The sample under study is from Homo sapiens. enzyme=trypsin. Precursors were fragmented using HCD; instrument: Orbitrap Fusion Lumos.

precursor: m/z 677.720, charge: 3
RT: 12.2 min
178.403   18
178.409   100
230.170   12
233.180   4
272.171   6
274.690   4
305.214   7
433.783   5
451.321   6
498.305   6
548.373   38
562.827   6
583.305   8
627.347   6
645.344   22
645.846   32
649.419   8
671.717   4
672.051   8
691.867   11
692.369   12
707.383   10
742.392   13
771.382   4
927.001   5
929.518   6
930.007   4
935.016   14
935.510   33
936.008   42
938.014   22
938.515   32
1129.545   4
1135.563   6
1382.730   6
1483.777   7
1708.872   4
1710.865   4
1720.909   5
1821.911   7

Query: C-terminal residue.
Lysine, i.e. K.

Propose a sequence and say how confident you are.
(tmtpro)-K(tmtpro)EEEEETPK(tmtpro) [secure, 99%]

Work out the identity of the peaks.
y1 at 451.32; y2 at 548.37; y2 2+ at 274.69; y3 at 649.42; y7 2+ at 583.31; b2 2+ at 433.78; b3 2+ at 498.31; b4 2+ at 562.83; b5 2+ at 627.35; b6 at 1382.73; b6 2+ at 691.87; b7 at 1483.78; b7 2+ at 742.39; precursor-H2O 3+ at 671.72; intact tag at 305.21; precursor-H2O 3+ iso1 at 672.05; b6 2+ iso1 at 692.37

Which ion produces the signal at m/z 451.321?
The peak at m/z 451.321 belongs to y1, i.e. the last residue (K), charge 1+.